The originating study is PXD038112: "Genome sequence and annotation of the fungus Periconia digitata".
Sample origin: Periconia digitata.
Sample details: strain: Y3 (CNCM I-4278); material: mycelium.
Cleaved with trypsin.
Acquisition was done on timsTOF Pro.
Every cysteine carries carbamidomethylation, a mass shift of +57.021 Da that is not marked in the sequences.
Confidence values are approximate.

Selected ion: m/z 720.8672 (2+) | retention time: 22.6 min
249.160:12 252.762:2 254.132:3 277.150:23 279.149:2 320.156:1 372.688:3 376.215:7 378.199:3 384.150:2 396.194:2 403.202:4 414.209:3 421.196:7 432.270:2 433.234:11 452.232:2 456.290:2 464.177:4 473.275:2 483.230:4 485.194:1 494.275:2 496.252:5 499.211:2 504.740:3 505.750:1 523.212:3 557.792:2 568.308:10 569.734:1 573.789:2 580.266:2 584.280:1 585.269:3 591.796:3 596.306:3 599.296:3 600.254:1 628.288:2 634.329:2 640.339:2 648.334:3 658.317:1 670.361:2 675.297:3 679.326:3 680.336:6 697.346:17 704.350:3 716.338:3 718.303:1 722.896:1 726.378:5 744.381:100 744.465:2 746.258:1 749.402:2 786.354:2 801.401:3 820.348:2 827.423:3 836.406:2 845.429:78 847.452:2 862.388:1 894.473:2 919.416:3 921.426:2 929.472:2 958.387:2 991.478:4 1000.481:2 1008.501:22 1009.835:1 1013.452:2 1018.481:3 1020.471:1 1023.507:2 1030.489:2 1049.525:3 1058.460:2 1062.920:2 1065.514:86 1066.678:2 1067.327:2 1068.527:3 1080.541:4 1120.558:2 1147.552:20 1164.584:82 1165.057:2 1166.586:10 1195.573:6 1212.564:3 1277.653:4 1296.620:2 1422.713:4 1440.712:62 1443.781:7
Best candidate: YIVGYTPSQADVK (confidence 99%)
Calculated monoisotopic mass: 1439.7296 Da | Precursor mass error: -6.8 ppm | Intensity explained: 67% | Backbone bonds with an ion: 8 of 12 | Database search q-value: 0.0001 | Organism: Periconia digitata | Precursor neutral mass: 1439.720 Da | Stretches of unproven order: P7-A10, V12-K13
Matched peaks:
744.381,y7
1065.514,y10
1164.584,y11
845.429,y8
277.150,b2
1008.501,y9
1147.552,y11-NH3
697.346,b6
249.160,a2
433.234,b4
568.308,a5
376.215,b3
1195.573,b11
726.378,y7-H2O
991.478,b9-H2O
1080.541,b10
1277.653,y12
596.306,b5
827.423,y8-H2O
414.209,y8-H2O^2
573.789,y11-H2O^2
499.211,PSQAD internal
320.156,VGY internal